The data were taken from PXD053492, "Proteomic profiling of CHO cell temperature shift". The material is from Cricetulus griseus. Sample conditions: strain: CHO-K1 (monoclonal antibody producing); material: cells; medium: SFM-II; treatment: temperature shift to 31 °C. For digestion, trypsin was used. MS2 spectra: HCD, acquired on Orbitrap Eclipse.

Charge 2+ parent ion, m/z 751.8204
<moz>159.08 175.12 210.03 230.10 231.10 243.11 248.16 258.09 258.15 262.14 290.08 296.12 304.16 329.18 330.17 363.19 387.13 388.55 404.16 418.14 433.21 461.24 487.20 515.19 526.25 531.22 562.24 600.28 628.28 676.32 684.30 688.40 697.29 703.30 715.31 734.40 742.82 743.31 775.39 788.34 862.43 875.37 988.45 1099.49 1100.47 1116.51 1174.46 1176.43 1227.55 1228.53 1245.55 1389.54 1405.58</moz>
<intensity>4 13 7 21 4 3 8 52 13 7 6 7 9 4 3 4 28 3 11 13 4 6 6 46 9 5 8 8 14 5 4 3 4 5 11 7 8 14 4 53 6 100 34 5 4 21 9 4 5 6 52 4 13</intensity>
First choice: PC(+57.02)EQISPEEEER [firm, 99%]
Calculated mass: 1501.6355 Da; Error: -6.1 ppm; Backbone bonds with an ion: 10 of 11; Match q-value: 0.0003; Protein: Protein c-Fos (Fosl1, G3I2G1); Position in protein: 98-109; Taxon: Cricetulus griseus; Precursor neutral mass: 1501.626 Da; Residues whose order the peaks leave open: P7-E8
Ions assigned: y1 at 175.12, a2 at 230.10, b2 at 258.09, int(C(+57.02)E) at 290.08, y2 at 304.16, int(QIS) at 329.18, b3 at 387.13, int(C(+57.02)EQ) at 418.14, y3 at 433.21, a4 at 487.20, b4 at 515.19, int(C(+57.02)EQI) at 531.22, y4 at 562.24, a5 at 600.28, b5 at 628.28, b6-H2O at 697.29, y11++ at 703.30, b6 at 715.31, precursor-H2O++ at 742.82, precursor-NH3++ at 743.31, y6 at 788.34, y7 at 875.37, y8 at 988.45, y9-NH3 at 1099.49, y9 at 1116.51, y10-H2O at 1227.55, y10-NH3 at 1228.53, y10 at 1245.55, y11 at 1405.58